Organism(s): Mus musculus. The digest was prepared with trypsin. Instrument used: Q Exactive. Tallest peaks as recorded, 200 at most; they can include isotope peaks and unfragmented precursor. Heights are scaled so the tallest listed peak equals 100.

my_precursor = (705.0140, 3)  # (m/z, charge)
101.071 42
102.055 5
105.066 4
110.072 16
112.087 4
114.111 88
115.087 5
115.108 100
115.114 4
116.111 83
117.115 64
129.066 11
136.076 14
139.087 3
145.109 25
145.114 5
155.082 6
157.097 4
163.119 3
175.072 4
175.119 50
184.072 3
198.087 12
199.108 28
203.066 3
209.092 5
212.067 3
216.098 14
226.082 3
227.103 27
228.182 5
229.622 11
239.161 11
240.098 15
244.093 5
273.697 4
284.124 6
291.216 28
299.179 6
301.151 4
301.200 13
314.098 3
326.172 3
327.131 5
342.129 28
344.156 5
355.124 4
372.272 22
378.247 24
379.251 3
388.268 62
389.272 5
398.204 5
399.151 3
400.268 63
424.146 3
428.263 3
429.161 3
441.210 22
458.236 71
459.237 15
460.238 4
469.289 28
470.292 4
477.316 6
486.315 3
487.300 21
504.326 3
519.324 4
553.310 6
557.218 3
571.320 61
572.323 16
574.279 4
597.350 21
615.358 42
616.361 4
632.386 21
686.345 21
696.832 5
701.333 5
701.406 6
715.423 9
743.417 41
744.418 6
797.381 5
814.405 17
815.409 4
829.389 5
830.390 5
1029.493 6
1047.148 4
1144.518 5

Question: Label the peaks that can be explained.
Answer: 101.071 -> Imm-Q; 102.055 -> Imm-E; 112.087 -> Imm-R-NH3; 114.111 -> reporter; 115.108 -> reporter; 115.114 -> reporter; 116.111 -> reporter; 117.115 -> reporter; 145.109 -> intact tag; 155.082 -> int. PG; 157.097 -> int. GV; 175.072 -> int. DS-CO; 175.119 -> y1; 198.087 -> int. SQ-H2O; 199.108 -> int. PE-CO; 203.066 -> int. DS; 209.092 -> int. PE-H2O; 216.098 -> int. SQ; 227.103 -> int. PE; 229.622 -> y4++; 244.093 -> int. QD; 284.124 -> int. PGE; 301.200 -> b2; 326.172 -> int. DLP; 342.129 -> int. PED; 344.156 -> y3-NH3; 372.272 -> a3; 400.268 -> b3; 429.161 -> int. PEDS; 441.210 -> y4-NH3; 458.236 -> y4; 459.237 -> y4 iso1; 460.238 -> y4 iso2; 469.289 -> b4-H2O; 470.292 -> b4-H2O iso1; 487.300 -> b4; 553.310 -> y5-H2O; 557.218 -> int. PEDSQ; 571.320 -> y5; 572.323 -> y5 iso1; 597.350 -> b5-H2O; 615.358 -> b5; 616.361 -> b5 iso1; 686.345 -> y6; 715.423 -> a6; 743.417 -> b6; 744.418 -> b6 iso1; 797.381 -> y7-NH3; 814.405 -> y7; 815.409 -> y7 iso1; 1029.493 -> y9; 1144.518 -> y10

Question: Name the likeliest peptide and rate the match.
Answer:
  [iTRAQ4plex]-VGVSQQPEDSQQDLPGER | confident